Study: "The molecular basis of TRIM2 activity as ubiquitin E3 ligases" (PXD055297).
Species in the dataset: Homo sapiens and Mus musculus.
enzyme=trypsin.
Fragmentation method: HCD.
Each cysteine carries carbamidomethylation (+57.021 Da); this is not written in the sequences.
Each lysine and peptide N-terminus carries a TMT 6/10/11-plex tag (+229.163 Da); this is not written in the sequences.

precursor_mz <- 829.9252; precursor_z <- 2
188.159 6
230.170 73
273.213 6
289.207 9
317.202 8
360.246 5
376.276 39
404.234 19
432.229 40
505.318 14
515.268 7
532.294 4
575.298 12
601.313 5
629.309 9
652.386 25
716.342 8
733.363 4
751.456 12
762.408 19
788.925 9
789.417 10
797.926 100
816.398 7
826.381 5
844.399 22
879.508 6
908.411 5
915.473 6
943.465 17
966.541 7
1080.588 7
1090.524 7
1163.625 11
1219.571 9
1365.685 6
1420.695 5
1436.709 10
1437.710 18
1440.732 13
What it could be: {"SDM(+15.99)NSQVFEK": 0.99}
Molecular formula: C65[13C]8H117N15[15N]2O24S
Cleavages seen: 9 of 9
Stretches of unproven order: none
Marked peaks: intact tag = 230.170; a1 = 289.207; b1 = 317.202; y1 = 376.276; a2 = 404.234; b2 = 432.229; y2 = 505.318; b3-CH4SO = 515.268; b4-CH4SO = 629.309; y3 = 652.386; b5-CH4SO = 716.342; y4 = 751.456; precursor-CH4SO 2+ = 797.926; b6-CH4SO = 844.399; y5 = 879.508; b7-CH4SO = 943.465; y6 = 966.541; y7 = 1080.588; y8-CH4SO = 1163.625; b9-CH4SO = 1219.571